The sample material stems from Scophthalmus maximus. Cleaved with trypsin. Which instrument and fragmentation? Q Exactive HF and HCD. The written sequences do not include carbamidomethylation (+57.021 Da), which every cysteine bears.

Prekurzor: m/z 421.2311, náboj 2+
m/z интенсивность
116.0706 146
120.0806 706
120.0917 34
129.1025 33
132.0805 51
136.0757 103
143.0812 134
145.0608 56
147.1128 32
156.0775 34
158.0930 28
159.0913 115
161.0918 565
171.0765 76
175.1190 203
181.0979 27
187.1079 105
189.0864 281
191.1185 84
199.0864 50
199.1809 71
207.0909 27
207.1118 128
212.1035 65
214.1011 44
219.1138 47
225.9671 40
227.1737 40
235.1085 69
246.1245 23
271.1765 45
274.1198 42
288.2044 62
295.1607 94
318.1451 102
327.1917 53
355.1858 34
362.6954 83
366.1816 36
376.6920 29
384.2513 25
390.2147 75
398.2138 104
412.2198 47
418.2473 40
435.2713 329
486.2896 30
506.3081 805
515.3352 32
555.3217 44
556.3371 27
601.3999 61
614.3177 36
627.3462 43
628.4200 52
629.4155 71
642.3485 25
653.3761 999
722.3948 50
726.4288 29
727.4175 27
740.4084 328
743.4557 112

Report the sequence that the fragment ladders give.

The neutral mass is 840.448 Da for the 2+ precursor at m/z 421.2311.

y series, read from the C-terminus, starting from water plus a proton (19.018):
y1 175.1190: +156.1012 = R
y2 288.2044: +113.0854 = L/I
y3 435.2713: +147.0669 = F
y4 506.3081: +71.0368 = A
y5 653.3761: +147.0680 = F
y6 740.4084: +87.0323 = S
Spacing between the final y ion and MH+: 101.05 = T

Sequence matched: TSFAFLR (theoretical mass 840.449 Da). Caveat: nothing in these steps tells L from I.

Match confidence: 99%
Assignments: 175.1190 (y1 +R); 288.2044 (y2 +L); 435.2713 (y3 +F); 506.3081 (y4 +A); 653.3761 (y5 +F); 327.1917 (y5^2); 740.4084 (y6 +S); 189.0864 (b2 +TS); 158.0930 (y1-17); 271.1765 (y2-17); 418.2473 (y3-17); 722.3948 (y6-18); 171.0765 (b2-18); 318.1451 (b3-18); 161.0918 (a2); 191.1185 (internal FA-28); 207.1118 (internal SF-28); 219.1138 (internal FA); 235.1085 (internal SF); 366.1816 (internal FAF); 120.0806 (imm(F))